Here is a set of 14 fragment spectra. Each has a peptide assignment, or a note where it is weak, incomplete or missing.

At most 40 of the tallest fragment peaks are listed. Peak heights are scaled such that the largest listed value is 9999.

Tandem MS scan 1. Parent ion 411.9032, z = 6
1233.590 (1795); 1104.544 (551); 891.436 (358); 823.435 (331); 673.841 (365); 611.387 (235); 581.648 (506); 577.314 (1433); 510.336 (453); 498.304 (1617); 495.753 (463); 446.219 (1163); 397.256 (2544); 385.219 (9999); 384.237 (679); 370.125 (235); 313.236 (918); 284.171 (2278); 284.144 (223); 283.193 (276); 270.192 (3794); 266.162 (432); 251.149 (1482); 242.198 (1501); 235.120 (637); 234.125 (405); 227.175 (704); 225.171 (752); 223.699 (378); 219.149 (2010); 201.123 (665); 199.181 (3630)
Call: RLDLIIPHERLEEVNEILHK, probability 0.90
Mass error: +0.0 ppm
Matched intensity: 70%
Residues whose order the peaks leave open: R1-L2, H8-E16, H19-K20
Interpreted peaks: 199.181 (int. LI-CO); 227.175 (int. LI); 235.120 (int. PH); 242.198 (a_2); 251.149 (int. LH); 266.162 (y_2-H2O); 270.192 (b_2); 284.171 (y_2); 385.219 (b_3); 397.256 (y_3); 498.304 (b_4); 510.336 (y_4); 581.648 (y_14+++); 611.387 (b_5); 823.435 (y_13++)

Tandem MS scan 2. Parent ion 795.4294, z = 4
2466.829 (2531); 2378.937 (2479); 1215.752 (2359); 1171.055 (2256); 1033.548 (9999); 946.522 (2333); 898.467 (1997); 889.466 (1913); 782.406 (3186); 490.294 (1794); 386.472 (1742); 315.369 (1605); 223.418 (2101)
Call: IYKRNPTFIDLSDLVEQISNTGLAETLK, probability 0.60; else something unlisted, probability 0.40
Interpreted peaks: 490.294 (y_4); 782.406 (b_13++); 946.522 (y_9); 1033.548 (y_10)

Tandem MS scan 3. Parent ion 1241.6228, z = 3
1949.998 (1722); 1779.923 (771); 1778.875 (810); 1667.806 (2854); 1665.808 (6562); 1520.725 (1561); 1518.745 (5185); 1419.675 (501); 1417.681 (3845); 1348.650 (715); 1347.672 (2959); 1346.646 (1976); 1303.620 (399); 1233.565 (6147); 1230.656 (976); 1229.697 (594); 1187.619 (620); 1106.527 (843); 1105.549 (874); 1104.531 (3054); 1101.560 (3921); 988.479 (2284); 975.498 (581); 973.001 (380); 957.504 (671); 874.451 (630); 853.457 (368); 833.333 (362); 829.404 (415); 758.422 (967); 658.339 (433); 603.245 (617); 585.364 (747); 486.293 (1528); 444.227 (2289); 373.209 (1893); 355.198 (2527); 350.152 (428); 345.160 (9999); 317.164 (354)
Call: NMVVSKVDDIKPENFDLIFTALESDDAMVIEPK, probability 0.90
Mass error: -0.1 ppm
Matched intensity: 74%
Residues whose order the peaks leave open: N1-V3, S5-V7, K11-L17, S24-M28, E31-K33
Interpreted peaks: 317.164 (a_3); 345.160 (b_3); 355.198 (y_3-H2O); 373.209 (y_3); 444.227 (b_4); 486.293 (y_4); 585.364 (y_5); 603.245 (int. PENFD); 758.422 (b_7); 973.001 (b_17++); 988.479 (b_9); 1101.560 (b_10); 1104.531 (y_10); 1233.565 (y_11); 1346.646 (y_12); 1417.681 (y_13); 1518.745 (y_14); 1665.808 (y_15); 1778.875 (y_16)

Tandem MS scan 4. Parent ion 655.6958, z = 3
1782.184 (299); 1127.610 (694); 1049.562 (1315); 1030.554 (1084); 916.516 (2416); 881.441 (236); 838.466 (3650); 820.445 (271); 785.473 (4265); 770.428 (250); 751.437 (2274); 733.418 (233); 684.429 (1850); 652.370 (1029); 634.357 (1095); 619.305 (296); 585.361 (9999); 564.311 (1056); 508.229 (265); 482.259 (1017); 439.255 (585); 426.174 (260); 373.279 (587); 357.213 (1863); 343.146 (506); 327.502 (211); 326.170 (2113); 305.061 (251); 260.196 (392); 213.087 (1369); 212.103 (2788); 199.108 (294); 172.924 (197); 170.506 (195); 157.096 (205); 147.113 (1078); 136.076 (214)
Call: KIDPPTVSPNMTVPDLIK, probability 0.99
Mass error: +0.2 ppm
Matched intensity: 93%
Residues whose order the peaks leave open: K1-D3, P4-T6, P14-D15
Interpreted peaks: 147.113 (y_1); 199.108 (int. PT); 212.103 (int. PN); 213.087 (int. DP); 260.196 (y_2); 326.170 (int. IDP); 343.146 (int. PNM); 357.213 (b_3); 373.279 (y_3); 439.255 (int. PDLI); 482.259 (int. PPTVS); 564.311 (y_10++); 585.361 (y_5); 634.357 (b_6-H2O); 652.370 (b_6); 684.429 (y_6); 733.418 (b_7-H2O); 751.437 (b_7); 785.473 (y_7); 838.466 (b_8); 916.516 (y_8); 1030.554 (y_9); 1049.562 (b_10); 1127.610 (y_10)

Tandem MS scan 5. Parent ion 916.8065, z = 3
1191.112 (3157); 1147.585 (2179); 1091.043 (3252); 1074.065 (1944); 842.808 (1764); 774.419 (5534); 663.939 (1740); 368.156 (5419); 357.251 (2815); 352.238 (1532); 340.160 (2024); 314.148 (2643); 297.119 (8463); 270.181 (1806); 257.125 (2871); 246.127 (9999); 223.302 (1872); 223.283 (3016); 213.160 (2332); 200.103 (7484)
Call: QANAAFENIQAEFLEAVKPAIAM[Oxidation]QK, probability 0.60; else something unlisted, probability 0.40
Interpreted peaks: 200.103 (b_2); 257.125 (int. ANA); 297.119 (b_3-NH3); 314.148 (b_3); 368.156 (b_4-NH3); 774.419 (y_7)

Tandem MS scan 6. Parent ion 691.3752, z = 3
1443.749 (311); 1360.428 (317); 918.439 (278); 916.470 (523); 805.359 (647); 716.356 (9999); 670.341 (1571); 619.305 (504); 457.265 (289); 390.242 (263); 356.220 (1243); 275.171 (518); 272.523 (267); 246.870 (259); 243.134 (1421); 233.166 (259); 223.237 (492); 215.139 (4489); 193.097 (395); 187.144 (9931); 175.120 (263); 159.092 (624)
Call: TILELIKESETVPNTEQK, probability 0.90
Mass error: -0.5 ppm
Matched intensity: 83%
Residues whose order the peaks leave open: T1-I2, L3-E4, L5-E10, T11-V12, N14-E16, Q17-K18
Interpreted peaks: 187.144 (a_2); 215.139 (b_2); 243.134 (int. LE); 275.171 (y_2); 356.220 (int. ILE); 457.265 (b_4); 619.305 (y_5); 716.356 (y_6); 916.470 (y_8)

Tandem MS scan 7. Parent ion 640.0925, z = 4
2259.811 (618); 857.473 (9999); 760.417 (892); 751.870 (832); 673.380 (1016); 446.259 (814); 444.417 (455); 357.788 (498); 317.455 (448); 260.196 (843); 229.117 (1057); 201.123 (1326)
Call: VETGKMRPNDKVVVM[Oxidation]PSGAVGEIK, probability 0.45; else VETGKM[Oxidation]RPNDKVVVMPSGAVGEIK, probability 0.45
These differ only in where the modification sits.
Interpreted peaks, taking the likeliest candidate: 201.123 (a_2); 229.117 (b_2); 260.196 (y_2); 446.259 (y_4); 673.380 (y_7); 760.417 (y_8); 857.473 (y_9)

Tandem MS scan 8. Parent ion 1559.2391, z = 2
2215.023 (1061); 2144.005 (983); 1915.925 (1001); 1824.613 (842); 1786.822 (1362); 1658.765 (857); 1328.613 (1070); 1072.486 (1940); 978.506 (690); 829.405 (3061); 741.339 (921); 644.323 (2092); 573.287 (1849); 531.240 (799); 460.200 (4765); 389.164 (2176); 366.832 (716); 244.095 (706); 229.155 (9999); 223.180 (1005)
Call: AMWALANAQDPEKTMQENLAGEMSSAIPI, probability 0.90
Mass error: +0.6 ppm
Matched intensity: 78%
Residues whose order the peaks leave open: A1-W3, N7-A8, Q9-D10, P11-M15, E17-I27, P28-I29
Interpreted peaks: 229.155 (y_2); 244.095 (int. QD); 389.164 (b_3); 460.200 (b_4); 573.287 (b_5); 644.323 (b_6); 741.339 (b_7-NH3); 829.405 (b_8); 1072.486 (b_10); 1658.765 (b_15); 1786.822 (b_16)

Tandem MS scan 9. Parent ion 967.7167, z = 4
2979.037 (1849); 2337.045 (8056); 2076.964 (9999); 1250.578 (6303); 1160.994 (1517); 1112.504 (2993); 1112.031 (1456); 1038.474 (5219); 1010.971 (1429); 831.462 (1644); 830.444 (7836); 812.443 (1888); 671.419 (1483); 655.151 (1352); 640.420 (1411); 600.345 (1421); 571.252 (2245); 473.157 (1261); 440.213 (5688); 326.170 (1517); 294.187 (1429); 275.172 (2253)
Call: VLGTTQVMPVENVYNFGGFTDGDRC[Carbamidomethyl]VFLAEEFGAK, probability 0.60; else something unlisted, probability 0.40
Interpreted peaks: 275.172 (y_3); 326.170 (int. PVE); 440.213 (int. PVEN); 600.345 (b_6); 812.443 (b_8-H2O); 830.444 (b_8); 1038.474 (y_19++); 1112.031 (y_20++); 1250.578 (y_22++); 2337.045 (y_21)

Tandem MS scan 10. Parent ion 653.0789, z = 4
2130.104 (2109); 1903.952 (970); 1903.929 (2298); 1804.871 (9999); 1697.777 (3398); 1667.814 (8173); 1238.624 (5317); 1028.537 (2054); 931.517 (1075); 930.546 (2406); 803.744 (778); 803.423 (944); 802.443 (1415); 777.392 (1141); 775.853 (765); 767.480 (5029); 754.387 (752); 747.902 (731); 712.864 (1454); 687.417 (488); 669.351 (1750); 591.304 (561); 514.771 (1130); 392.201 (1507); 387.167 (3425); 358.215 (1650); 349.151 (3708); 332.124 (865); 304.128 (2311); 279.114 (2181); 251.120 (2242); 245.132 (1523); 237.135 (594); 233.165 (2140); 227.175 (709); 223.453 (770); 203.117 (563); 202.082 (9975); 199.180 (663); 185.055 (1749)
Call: SNFMLLVHNESVGSSFTSPRPFR, probability 0.99
Mass error: +0.3 ppm
Matched intensity: 65%
Residues whose order the peaks leave open: S1-N2, S14-R23
Interpreted peaks: 185.055 (b_2-NH3); 199.180 (int. LL-CO); 202.082 (b_2); 227.175 (int. LL); 237.135 (int. VH); 245.132 (int. ML); 251.120 (int. FM-CO); 279.114 (int. FM); 332.124 (b_3-NH3); 349.151 (b_3); 358.215 (int. MLL); 392.201 (int. FML); 591.304 (y_10++); 669.351 (y_12++); 712.864 (y_13++); 754.387 (y_20+++); 777.392 (y_14++); 1238.624 (y_11); 1667.814 (y_15); 1804.871 (y_16); 1903.952 (y_17); 2130.104 (y_19)

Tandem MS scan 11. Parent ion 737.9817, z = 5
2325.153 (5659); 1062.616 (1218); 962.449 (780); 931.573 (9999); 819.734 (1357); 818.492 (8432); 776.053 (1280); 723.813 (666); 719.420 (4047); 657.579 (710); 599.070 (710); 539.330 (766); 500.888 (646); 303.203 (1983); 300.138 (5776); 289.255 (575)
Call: LAGIHNIVIMPAMPGFYHRPQTMDDLIDHVVGK, probability 0.60; else something unlisted, probability 0.40
Interpreted peaks: 300.138 (int. MPA); 303.203 (y_3); 539.330 (y_5); 719.420 (b_7); 818.492 (b_8); 931.573 (b_9); 1062.616 (b_10); 2325.153 (y_20)

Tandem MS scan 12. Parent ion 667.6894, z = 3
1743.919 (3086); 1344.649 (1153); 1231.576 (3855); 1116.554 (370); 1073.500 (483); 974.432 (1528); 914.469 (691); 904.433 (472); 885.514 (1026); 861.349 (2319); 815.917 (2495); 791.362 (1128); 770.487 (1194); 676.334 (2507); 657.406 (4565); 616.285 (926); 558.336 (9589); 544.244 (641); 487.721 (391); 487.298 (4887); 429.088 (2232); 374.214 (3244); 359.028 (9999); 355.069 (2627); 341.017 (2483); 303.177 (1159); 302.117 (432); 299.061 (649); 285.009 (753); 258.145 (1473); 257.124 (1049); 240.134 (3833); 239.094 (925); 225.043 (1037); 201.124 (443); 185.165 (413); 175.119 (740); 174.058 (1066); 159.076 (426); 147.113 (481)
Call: GTVIGSRQDMADLVALAAGR, probability 0.99
Mass error: -0.5 ppm
Matched intensity: 57%
Residues whose order the peaks leave open: G1-T2, G5-D9, M10-A11, A18-G19
Interpreted peaks: 159.076 (b_2); 175.119 (y_1); 201.124 (int. TV); 240.134 (b_3-H2O); 258.145 (b_3); 303.177 (y_3); 374.214 (y_4); 487.298 (y_5); 558.336 (y_6); 616.285 (b_12++); 657.406 (y_7); 770.487 (y_8); 815.917 (y_16++); 885.514 (y_9); 914.469 (b_9); 1116.554 (b_11); 1231.576 (b_12); 1344.649 (b_13); 1743.919 (y_17)

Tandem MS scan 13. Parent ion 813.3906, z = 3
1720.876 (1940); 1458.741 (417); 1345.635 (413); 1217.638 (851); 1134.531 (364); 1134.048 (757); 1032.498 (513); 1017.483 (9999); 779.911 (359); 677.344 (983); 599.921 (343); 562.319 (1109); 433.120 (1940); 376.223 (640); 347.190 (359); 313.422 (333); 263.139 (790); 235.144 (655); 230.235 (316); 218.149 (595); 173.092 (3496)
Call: ATSDDDIYVLEAKPQDDSKEAK, probability 0.90
Mass error: +0.1 ppm
Matched intensity: 86%
Residues whose order the peaks leave open: A1-T2, S3-D4, D5-I7, Y8-V9, L10-K13, P14-D16, S18-K19, A21-K22
Interpreted peaks: 173.092 (b_2); 218.149 (y_2); 235.144 (int. YV-CO); 263.139 (int. YV); 347.190 (y_3); 376.223 (int. IYV); 433.120 (int. SDDD); 562.319 (y_5); 677.344 (y_6); 1017.483 (y_9); 1032.498 (y_18++); 1458.741 (y_13); 1720.876 (y_15)

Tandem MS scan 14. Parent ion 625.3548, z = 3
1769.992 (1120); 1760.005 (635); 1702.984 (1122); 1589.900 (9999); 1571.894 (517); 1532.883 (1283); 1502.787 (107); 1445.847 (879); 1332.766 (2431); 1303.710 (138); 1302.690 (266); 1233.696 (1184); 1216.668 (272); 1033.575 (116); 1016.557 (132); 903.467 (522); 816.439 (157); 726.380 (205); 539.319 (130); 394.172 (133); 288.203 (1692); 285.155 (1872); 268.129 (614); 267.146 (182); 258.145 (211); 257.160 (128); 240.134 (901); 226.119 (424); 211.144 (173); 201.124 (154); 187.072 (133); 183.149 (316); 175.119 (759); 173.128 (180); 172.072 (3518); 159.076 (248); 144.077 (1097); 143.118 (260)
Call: NGIGSIVSLISPYRELR, probability 0.99
Mass error: +0.2 ppm
Matched intensity: 89%
Residues whose order the peaks leave open: S8-L9, I10-E15
Interpreted peaks: 144.077 (a_2); 172.072 (b_2); 173.128 (int. SI-CO); 175.119 (y_1); 201.124 (int. SI); 240.134 (int. IGS-H2O); 257.160 (a_3); 258.145 (int. IGS); 267.146 (b_3-H2O); 268.129 (b_3-NH3); 285.155 (b_3); 288.203 (y_2); 816.439 (y_6-NH3); 903.467 (y_7-NH3); 1016.557 (y_8-NH3); 1033.575 (y_8); 1216.668 (y_10-NH3); 1233.696 (y_10); 1332.766 (y_11); 1445.847 (y_12); 1532.883 (y_13); 1571.894 (y_14-H2O); 1589.900 (y_14); 1702.984 (y_15); 1760.005 (y_16)

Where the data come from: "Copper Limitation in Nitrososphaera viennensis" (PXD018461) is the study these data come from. Species of origin: Nitrososphaera viennensis EN76. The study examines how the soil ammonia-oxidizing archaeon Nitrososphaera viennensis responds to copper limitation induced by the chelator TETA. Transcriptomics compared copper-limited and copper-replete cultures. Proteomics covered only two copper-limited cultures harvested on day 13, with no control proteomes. The peptides come from proteins digested with trypsin. Analysis was carried out on Q Exactive Plus. Peaks come from MaxQuant's processed lists, in which most multiply charged fragments are given as 1+.